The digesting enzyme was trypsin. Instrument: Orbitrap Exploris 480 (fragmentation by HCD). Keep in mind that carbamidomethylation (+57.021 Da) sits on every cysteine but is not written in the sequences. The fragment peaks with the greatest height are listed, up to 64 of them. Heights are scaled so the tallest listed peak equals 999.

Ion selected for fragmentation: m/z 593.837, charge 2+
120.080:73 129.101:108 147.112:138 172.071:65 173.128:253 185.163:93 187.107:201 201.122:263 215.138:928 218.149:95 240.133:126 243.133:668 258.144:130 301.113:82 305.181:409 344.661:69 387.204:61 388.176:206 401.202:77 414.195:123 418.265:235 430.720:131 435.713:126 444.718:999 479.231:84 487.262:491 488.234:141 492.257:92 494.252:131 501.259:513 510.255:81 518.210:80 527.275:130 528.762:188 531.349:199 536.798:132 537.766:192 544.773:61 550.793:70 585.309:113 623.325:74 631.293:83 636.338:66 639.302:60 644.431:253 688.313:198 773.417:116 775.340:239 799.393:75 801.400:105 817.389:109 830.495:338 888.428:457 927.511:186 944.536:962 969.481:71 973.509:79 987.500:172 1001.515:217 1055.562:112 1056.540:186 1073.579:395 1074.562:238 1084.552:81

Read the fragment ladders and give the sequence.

Precursor: m/z 593.837; charge: 2+; neutral mass: 1185.659 Da.

y ions read from the C-terminal end; the starting point is water plus a proton (19.018):
y1 147.112: +128.094 = K
y2 218.149: +71.037 = A
y3 305.181: +87.032 = S
y4 418.265: +113.084 = L/I
y5 531.349: +113.084 = L/I
y6 644.431: +113.082 = L/I
y ion 830.495: +186.064 = a mass that would fit W, or A + D, or E + G
y ion 944.536: +114.041 = N
y ion 1073.579: +129.043 = E
Gap from the last y ion to MH+: 113.09 = L/I

b series from the N-terminal end, starting value H+ (1.007):
b2 243.133: +242.126 = a mass that would fit E + L/I, or K + N
b4 414.195: +171.062 = a mass that would fit G + N

Joining the ladders at b 414.195 and y 830.495: 57.02 = G
Joining the ladders at b 414.195 and y 644.431: 129.05 = E

Matched peptide: IENGELLISAK. Calculated mass: 1185.661 Da. Note that the steps do not separate L from I.

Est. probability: 99%
Matched peaks: 944.536 = y9+; 215.138 = a2+; 243.133 = b2+; 305.181 = y3+; 1073.579 = y10+; 830.495 = y8+; 201.122 = y2-NH3+; 644.431 = y6+; 418.265 = y4+; 531.349 = y5+; 927.511 = y9-NH3+; 147.112 = y1+; 414.195 = b4+; 1055.562 = y10-H2O+; 129.101 = y1-H2O+; 218.149 = y2+; 301.113 = int ENG; 172.071 = int NG; 639.302 = b6-NH3+